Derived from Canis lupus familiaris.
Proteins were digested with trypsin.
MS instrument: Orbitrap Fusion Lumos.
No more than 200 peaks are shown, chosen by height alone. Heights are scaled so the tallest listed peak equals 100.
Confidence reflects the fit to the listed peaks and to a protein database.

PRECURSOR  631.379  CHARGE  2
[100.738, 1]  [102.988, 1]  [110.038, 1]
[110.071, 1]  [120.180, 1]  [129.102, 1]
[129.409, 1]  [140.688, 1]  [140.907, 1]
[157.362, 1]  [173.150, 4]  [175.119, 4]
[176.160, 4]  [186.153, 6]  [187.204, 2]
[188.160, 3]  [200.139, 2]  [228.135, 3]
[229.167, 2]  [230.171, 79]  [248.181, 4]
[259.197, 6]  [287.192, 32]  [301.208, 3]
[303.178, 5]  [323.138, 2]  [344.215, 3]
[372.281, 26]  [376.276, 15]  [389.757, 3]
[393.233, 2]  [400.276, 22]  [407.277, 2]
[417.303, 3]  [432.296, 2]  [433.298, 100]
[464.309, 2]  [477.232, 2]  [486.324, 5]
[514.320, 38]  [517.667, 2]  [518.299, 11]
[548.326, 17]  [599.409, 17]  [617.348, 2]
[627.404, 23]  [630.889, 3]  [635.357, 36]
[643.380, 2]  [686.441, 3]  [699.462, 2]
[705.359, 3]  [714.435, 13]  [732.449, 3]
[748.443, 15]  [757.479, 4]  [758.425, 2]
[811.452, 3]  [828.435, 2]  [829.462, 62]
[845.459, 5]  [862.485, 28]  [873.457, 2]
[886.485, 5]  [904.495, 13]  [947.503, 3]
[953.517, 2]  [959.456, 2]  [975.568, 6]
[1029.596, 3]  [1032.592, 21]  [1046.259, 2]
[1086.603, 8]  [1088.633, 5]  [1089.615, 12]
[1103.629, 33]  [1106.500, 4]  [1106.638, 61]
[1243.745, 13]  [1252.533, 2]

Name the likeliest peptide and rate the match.
[+229.1629]-GINLSDGK[+229.1629], 99%

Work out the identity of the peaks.
433.298 y2, 230.171 tag ion, 829.462 b6, 514.320 b3, 635.357 y4, 287.192 b1, 862.485 y6, 372.281 a2, 627.404 b4, 400.276 b2, 548.326 y3, 599.409 a4, 748.443 y5, 376.276 y1, 714.435 b5, 259.197 a1, 975.568 y7, 886.485 b7, 486.324 a3, 845.459 y6-NH3, 686.441 a5, 811.452 b6-H2O, 228.135 int IN, 617.348 y4-H2O, 200.139 int IN-CO

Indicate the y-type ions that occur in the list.
y1, y2, y3, y4, y5, y6 and y7.

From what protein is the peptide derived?
Fibrillar collagen NC1 domain-containing protein (A0A8C0P7S8), residues 162 to 169; it is shared, with other genes numbering 8.

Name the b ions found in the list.
b1, b2, b3, b4, b5, b6 and b7.